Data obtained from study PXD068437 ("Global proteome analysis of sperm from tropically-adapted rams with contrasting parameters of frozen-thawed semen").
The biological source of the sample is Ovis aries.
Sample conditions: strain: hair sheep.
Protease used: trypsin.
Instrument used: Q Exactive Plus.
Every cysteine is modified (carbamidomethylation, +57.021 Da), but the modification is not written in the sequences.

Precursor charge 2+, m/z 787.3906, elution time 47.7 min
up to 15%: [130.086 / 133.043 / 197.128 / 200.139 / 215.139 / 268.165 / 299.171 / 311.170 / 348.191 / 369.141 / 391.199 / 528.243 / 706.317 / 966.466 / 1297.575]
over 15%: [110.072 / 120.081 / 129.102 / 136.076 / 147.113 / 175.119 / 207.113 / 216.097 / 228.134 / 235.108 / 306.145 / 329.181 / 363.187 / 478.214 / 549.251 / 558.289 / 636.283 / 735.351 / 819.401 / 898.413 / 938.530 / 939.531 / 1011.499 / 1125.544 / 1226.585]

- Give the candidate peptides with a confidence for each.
  #1 AYLTNLYVSADSEK [very strong]

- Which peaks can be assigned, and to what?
  y1+ (147.113), y3+ (363.187), y4+ (478.214), y5+ (549.251), y6+ (636.283), y7+ (735.351), y8+ (898.413), y9+ (1011.499), y10+ (1125.544), y11+ (1226.585), b2+ (235.108), b3+ (348.191), y1-H2O+ (129.102), y1-NH3+ (130.086), a2+ (207.113), int. LT-H2O (197.128), int. NL-CO (200.139), int. LT (215.139), int. TN (216.097), int. NL (228.134), int. LTN-H2O (311.170), int. LTN (329.181), int. NLY (391.199), Y immonium (136.076)

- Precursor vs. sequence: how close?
  The calculated m/z comes out at 787.3909, for an error of -0.3 ppm.

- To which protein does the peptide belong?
  5'-nucleotidase, cytosolic IB (NT5C1B, A0AC11BYX9), residues 428 to 441 (not unique: other genes encoding it, 1).